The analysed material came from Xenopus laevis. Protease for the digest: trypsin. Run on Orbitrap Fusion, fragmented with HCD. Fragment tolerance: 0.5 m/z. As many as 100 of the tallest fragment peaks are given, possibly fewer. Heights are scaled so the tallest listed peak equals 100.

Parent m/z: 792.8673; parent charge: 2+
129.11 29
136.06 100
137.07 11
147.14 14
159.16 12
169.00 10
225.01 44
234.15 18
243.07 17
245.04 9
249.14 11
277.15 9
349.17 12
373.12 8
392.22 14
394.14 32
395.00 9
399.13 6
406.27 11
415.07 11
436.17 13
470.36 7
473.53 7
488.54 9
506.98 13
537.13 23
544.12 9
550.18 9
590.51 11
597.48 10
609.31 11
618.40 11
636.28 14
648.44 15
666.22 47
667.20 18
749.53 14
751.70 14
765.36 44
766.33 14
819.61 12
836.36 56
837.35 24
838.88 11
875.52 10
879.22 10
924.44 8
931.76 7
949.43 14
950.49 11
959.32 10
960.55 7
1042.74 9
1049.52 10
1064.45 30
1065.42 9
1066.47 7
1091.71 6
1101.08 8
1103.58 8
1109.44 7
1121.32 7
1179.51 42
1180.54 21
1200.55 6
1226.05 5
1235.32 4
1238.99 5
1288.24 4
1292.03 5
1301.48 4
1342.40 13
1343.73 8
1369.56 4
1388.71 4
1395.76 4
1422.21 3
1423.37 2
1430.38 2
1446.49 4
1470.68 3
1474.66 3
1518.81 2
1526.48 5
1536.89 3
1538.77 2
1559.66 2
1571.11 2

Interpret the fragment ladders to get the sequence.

Precursor neutral mass is 1583.720 Da (m/z 792.8673, charge state 2+).

y series, reading in from the C-terminus, initial value water plus a proton (19.018):
y1 147.14: +128.12 = K/Q
y2 234.15: +87.01 = S
y3 349.17: +115.02 = D
y4 436.17: +87.00 = S
y5 537.13: +100.96 = T
y6 666.22: +129.09 = E
y7 765.36: +99.14 = V
y8 836.36: +71.00 = A
y9 949.43: +113.07 = L/I
y10 1064.45: +115.02 = D
y11 1179.51: +115.06 = D
Interval from the last y ion to the full peptide (MH+): 405.22 = an open gap

b series, read from the N-terminus, beginning at a proton (1.007):
b2 243.07: +242.06 = possibly E + L/I, or K/Q + N (order not shown)
b3 406.27: +163.20 = Y
b5 636.28: +230.01 = possibly D + D, or E + T, or M + V (order not shown)

Putting the steps together: [242.06 Da]YDDLAVETSDS(K/Q). This is not a full sequence. Read L as L or I.

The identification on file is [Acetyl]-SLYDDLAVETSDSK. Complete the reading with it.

- [Acetyl]-SL: calculated 242.127, observed 242.06
Calculated mass 1583.720 Da; observed 1583.720 Da.

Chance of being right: 0.99
Annotation: 129.11 y1-H2O; 136.06 imm Y; 147.14 y1; 225.01 b2-H2O; 234.15 y2; 243.07 b2; 349.17 y3; 406.27 b3; 436.17 y4; 537.13 y5; 590.51 y11++; 636.28 b5; 666.22 y6; 667.20 y6 M+1; 765.36 y7; 766.33 y7 M+1; 836.36 y8; 837.35 y8 M+1; 949.43 y9; 950.49 y9 M+1; 1064.45 y10; 1065.42 y10 M+1; 1179.51 y11; 1180.54 y11 M+1